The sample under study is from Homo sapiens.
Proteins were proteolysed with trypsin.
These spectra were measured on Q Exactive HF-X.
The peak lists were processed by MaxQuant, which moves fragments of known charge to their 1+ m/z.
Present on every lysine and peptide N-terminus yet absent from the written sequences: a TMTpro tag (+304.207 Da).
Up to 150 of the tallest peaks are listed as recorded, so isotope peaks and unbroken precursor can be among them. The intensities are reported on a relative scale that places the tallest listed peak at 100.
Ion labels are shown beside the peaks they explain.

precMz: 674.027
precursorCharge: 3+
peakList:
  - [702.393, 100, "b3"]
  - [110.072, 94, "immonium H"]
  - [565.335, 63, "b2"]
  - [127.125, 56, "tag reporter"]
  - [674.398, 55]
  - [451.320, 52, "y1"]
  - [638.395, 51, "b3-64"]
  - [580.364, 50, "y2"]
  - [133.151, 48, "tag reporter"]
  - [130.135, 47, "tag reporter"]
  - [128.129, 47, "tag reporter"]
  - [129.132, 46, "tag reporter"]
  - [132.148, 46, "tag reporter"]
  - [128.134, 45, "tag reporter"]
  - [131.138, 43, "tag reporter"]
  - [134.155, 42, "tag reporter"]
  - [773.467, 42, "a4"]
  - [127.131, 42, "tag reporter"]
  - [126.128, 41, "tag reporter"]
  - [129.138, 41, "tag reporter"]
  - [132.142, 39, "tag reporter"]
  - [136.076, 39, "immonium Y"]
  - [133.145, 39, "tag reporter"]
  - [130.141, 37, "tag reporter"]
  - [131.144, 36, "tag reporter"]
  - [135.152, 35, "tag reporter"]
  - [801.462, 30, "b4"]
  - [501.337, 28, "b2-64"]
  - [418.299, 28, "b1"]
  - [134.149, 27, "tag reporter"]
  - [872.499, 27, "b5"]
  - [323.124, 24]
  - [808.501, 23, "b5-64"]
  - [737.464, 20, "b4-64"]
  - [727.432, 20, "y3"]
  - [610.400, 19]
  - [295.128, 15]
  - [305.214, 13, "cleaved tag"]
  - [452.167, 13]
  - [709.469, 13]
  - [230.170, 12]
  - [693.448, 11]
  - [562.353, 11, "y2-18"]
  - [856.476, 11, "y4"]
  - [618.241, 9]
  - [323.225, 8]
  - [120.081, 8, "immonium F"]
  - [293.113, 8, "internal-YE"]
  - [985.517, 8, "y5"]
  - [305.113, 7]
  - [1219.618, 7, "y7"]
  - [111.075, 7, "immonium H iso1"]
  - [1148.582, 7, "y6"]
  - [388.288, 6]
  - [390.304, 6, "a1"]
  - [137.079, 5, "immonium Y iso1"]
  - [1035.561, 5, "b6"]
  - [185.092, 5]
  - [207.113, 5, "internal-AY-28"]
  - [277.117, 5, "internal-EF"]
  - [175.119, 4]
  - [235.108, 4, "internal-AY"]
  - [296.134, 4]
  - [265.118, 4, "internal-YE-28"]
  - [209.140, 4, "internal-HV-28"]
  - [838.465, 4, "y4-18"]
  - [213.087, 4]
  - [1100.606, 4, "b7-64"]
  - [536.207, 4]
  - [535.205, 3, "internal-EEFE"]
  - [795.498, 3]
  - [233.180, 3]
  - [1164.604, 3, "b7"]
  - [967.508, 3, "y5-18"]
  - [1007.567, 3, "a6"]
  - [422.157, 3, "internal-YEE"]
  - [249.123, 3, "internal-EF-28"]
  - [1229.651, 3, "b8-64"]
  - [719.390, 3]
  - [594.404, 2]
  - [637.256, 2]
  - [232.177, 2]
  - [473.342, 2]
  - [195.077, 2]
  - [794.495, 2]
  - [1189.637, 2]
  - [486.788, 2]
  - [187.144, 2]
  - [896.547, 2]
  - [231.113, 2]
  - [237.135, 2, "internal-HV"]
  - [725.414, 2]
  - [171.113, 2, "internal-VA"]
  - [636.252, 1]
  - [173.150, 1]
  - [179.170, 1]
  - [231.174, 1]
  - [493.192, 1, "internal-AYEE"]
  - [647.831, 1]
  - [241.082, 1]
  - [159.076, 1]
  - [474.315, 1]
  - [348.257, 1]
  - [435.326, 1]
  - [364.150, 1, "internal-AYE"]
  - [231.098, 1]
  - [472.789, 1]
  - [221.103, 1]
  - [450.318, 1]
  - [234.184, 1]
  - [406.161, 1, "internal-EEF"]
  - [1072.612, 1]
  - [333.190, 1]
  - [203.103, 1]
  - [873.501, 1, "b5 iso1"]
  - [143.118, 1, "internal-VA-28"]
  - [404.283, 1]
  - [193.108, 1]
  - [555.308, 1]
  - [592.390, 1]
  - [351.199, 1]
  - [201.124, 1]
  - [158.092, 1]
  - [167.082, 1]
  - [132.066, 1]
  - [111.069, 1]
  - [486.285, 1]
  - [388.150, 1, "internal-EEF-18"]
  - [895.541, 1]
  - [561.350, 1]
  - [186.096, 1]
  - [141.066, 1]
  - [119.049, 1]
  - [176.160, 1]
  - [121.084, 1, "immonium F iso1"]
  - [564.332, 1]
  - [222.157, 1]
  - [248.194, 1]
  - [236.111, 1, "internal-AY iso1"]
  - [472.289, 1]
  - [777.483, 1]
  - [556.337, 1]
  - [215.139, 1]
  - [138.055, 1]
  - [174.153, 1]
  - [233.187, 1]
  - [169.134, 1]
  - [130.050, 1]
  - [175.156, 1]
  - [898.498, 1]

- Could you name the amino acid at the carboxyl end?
  K, that is, lysine.

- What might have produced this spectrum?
  LM(ox)HVAYEEFEK - high

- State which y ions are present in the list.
  y1, y2, y3, y4, y5, y6 and y7.